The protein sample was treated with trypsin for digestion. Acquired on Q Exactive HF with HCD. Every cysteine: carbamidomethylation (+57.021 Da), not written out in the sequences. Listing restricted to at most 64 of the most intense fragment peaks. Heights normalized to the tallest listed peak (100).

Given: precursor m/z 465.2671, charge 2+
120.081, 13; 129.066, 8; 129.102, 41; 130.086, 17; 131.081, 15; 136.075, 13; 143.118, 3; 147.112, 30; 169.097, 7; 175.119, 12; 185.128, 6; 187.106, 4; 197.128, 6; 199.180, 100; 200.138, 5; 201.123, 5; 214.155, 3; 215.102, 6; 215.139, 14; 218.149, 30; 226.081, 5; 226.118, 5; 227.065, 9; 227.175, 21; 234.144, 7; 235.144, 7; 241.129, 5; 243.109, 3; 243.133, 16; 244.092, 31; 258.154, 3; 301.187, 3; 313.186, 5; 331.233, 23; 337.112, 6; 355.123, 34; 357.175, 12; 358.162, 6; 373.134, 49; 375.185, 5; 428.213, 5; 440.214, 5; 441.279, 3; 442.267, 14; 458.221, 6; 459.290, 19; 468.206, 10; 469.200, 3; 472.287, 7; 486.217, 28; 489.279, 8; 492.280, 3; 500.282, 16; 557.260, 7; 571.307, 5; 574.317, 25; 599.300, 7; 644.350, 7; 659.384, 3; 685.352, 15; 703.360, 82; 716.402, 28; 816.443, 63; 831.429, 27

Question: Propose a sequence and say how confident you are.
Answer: ILEDQLAK
How sure: 99%
Runners-up: n/a

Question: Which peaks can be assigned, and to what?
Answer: {"y1": 147.112, "y2": 218.149, "y3": 331.233, "y4": 459.290, "y5": 574.317, "y6": 703.360, "y7": 816.443, "b2": 227.175, "b5": 599.300, "y1-H2O": 129.102, "y1-NH3": 130.086, "y2-H2O": 200.138, "y2-NH3": 201.123, "y4-H2O": 441.279, "y4-NH3": 442.267, "y6-H2O": 685.352, "a2": 199.180, "a5": 571.307, "internal-LA": 185.128, "internal-LE-CO": 215.139, "internal-LE": 243.133, "internal-DQ": 244.092, "internal-QLA": 313.186, "internal-EDQ-H2O": 355.123, "internal-DQL": 357.175, "internal-LED": 358.162, "internal-EDQ": 373.134, "internal-DQLA": 428.213, "internal-LEDQ": 486.217}